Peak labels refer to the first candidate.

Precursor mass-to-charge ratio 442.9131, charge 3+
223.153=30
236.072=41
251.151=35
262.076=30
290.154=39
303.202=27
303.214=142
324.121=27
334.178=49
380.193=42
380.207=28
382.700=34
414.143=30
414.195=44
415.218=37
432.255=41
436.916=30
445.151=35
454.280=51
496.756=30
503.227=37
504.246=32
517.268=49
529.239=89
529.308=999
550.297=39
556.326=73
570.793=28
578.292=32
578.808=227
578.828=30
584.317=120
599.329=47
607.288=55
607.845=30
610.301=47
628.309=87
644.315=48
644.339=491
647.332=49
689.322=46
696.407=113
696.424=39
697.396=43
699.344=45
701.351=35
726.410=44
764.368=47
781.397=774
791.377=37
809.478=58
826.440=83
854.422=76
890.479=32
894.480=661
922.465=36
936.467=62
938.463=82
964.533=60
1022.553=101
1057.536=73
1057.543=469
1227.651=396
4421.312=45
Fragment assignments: 303.214 y2 +KR, 432.255 y3 +E, 529.308 y4 +P, 644.339 y5 +D, 781.397 y6 +H, 894.480 y7 +L, 1057.543 y8 +Y, 578.808 y9++ +V, 1227.651 y10 +A, 764.368 y6-NH3, 251.151 int. LH, 334.178 int. AVY, 529.239 int. YLHD
Ranked matches:
* VAVYLHDPEKR - 99%
Molecular formula: C60H95N17O17
Calculated mass: 1325.7092 Da
Mass error: +6.2 ppm
Explained intensity: 64%
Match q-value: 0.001
Neutral mass: 1325.717 Da
Order not fixed by the main ion series: K10-R11

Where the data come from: Species: Adineta vaga. Recorded for this sample: material: whole animal soluble protein extract. Digestion protease: trypsin. Acquired on timsTOF Pro.